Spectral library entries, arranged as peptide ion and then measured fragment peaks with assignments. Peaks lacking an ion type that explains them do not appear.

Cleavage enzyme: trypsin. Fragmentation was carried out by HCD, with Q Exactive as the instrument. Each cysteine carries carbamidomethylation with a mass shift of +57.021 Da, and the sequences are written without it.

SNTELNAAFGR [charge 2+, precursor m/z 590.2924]
84.045	90 imm(E-H2O)
86.097	324 imm(L/I)
87.056	32 imm(N)
102.055	32 imm(E)
120.081	114 imm(F)
157.109	23 y1-H2O
158.092	35 y1-NH3
174.087	35 a2
175.119	135 y1
185.056	164 b2-NH3
186.086	19 internal NA
198.087	23 internal NT-H2O
202.082	655 b2
203.102	69 internal TE-CO
213.087	92 internal TE-H2O
216.098	82 internal NT
231.098	148 internal TE
232.140	175 y2
257.125	96 internal NAA
285.119	221 b3-H2O
286.102	74 b3-NH3
303.129	191 b3
326.170	41 internal TEL-H2O
344.184	25 internal TEL
362.180	24 y3-NH3
379.209	276 y3
414.163	205 b4-H2O
415.147	112 b4-NH3
432.174	80 b4
450.246	350 y4
480.745	86 y9-H2O++
481.246	89 y9-NH3++
521.283	378 y5
527.245	37 b5-H2O
537.769	36 y10-H2O++
545.253	26 b5
581.285	82 precursor-H2O++
618.301	63 y6-NH3
635.325	999 y6
748.411	895 y7
859.449	30 y8-H2O
860.425	24 y8-NH3
877.451	499 y8
960.482	22 y9-H2O
978.500	426 y9
Estimated probability: 0.99

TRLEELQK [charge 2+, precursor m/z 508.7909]
84.045	174 imm(E-H2O)
84.081	151 imm(K-NH3)
86.097	193 imm(L/I)
101.071	156 imm(Q)
102.055	32 imm(E)
129.102	999 y1-H2O
130.087	146 y1-NH3
147.113	224 y1
241.130	23 b2-NH3
257.161	52 y2-H2O
258.144	124 y2-NH3
275.171	15 y2
371.706	23 b6++
388.254	30 y3
500.277	236 b4
629.323	363 b5
714.410	82 a6
742.406	292 b6
759.429	58 y6
842.466	60 a7
870.470	204 b7
Estimated probability: 0.99

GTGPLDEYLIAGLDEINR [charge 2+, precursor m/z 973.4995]
136.076	26 imm(Y)
155.082	40 internal GP
175.119	84 y1
183.149	51 internal PL-CO
198.087	24 b3-H2O
211.145	29 internal PL
268.166	39 internal GPL
289.162	73 y2
313.152	20 b4
326.171	152 internal PLD
383.193	125 internal GPLD
398.240	55 a5
402.246	66 y3
408.143	20 internal DEY
408.224	70 b5-H2O
426.235	46 b5
455.215	43 internal PLDE
521.226	28 internal LDEY
523.251	120 b6-H2O
531.289	180 y4
541.261	62 b6
618.275	34 internal PLDEY
646.315	160 y5
652.294	118 b7-H2O
670.303	39 b7
731.360	38 internal PLDEYL
759.404	95 y6
798.404	24 y7-H2O
799.398	24 y7-NH3
805.373	26 a8
815.355	107 b8-H2O
816.422	701 y7
833.365	49 b8
865.953	44 y15++
869.450	21 y8-H2O
870.433	25 y8-NH3
871.429	26 y8-NH3 13C
887.458	999 y8
894.462	32 y16++
928.441	136 b9-H2O
964.496	27 precursor-H2O++
1000.543	640 y9
1031.536	19 a10
1041.525	80 b10-H2O
1059.535	37 b10
1112.562	42 b11-H2O
1113.626	436 y10
1130.573	24 b11
1276.690	337 y11
1387.714	23 y12-H2O
1405.733	202 y12
1520.758	212 y13
1633.851	35 y14
Estimated probability: 0.99

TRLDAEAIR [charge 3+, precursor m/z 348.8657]
74.061	74 a1
84.045	228 imm(E-H2O)
86.097	999 imm(L/I)
88.040	30 imm(D)
102.056	318 imm(E)
112.087	30 imm(R-NH3)
157.134	118 internal AI-CO
158.093	72 y1-NH3
159.077	36 internal DA-CO
173.092	34 internal AE-CO
175.119	471 y1
180.124	28 y3++
183.077	10 internal AE-H2O
185.128	46 internal AI
187.071	20 internal DA
201.087	30 internal AE
201.124	23 internal LD-CO
229.119	22 internal LD
234.633	11 b4-H2O++
241.129	103 b2-NH3
243.638	36 b4++
258.156	77 b2
271.177	48 y2-NH3
288.203	235 y2
342.213	18 y3-NH3
359.240	493 y3
371.241	30 b3
385.219	28 internal RLD
470.273	159 y4-H2O
486.268	447 b4
488.283	147 y4
529.311	27 a5
541.310	22 y5-H2O
557.304	256 b5
559.319	37 y5
658.353	22 a6
674.344	10 y6
686.346	69 b6
Estimated probability: 0.99

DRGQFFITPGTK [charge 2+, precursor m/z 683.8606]
101.072	49 imm(Q)
120.081	60 imm(F)
129.103	215 y1-H2O
130.086	77 y1-NH3
147.113	179 y1
155.081	78 internal PG
159.077	34 internal GT
171.113	60 internal TP-CO
186.088	41 internal GQ
199.108	45 internal TP
215.139	40 internal IT
230.151	47 y2-H2O
248.161	133 y2
255.110	40 b2-NH3
256.129	161 internal TPG
305.182	59 y3
357.178	35 internal TPGT
384.225	127 y4-H2O
402.235	999 y4
459.258	32 internal FITP
483.246	77 b8++
485.273	47 y5-H2O
503.283	188 y5
604.288	54 b5
626.346	303 y11++
674.857	320 precursor-H2O++
723.360	19 a6
751.346	93 b6
763.429	29 y7
836.438	139 a7
864.435	280 b7
937.484	160 a8
947.476	125 b8-H2O
965.484	671 b8
1095.572	37 y10
1119.568	82 b10
1220.611	72 b11
Estimated probability: 0.99